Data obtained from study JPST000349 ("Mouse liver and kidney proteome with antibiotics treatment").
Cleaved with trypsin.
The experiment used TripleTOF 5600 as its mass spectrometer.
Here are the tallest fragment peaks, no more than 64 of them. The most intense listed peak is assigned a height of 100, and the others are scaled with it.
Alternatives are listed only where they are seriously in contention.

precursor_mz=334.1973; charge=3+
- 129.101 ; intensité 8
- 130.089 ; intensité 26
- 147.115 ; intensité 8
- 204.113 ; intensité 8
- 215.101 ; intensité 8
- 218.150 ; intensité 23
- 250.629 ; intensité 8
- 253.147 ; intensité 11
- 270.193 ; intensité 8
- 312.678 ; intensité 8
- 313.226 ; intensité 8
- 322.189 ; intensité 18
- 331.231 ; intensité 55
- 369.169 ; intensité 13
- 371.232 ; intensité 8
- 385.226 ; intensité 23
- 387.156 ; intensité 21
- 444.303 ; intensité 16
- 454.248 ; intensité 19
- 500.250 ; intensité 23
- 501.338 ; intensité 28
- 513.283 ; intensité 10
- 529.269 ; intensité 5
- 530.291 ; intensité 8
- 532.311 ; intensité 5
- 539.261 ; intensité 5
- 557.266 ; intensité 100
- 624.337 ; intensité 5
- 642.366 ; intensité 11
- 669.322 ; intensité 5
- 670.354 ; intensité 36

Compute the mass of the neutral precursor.
999.570 Da, the result of (m/z minus 1.00728) times 3.

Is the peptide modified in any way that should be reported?
None to report.

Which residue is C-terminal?
Lysine [K].

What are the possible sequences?
QKENGLALK - 0.90

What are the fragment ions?
147.115 y1
250.629 b4^2
313.226 y3-H2O
331.231 y3
500.250 b4
501.338 y5
539.261 b5-H2O
557.266 b5
670.354 b6

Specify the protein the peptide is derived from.
4'-phosphopantetheine phosphatase (Pank4, Q80YV4), residues 528 to 536.

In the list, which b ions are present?
b4, b5 and b6.

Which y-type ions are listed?
y1, y3 and y5.

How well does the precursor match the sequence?
A theoretical m/z of 334.1977 puts the error at -1.2 ppm.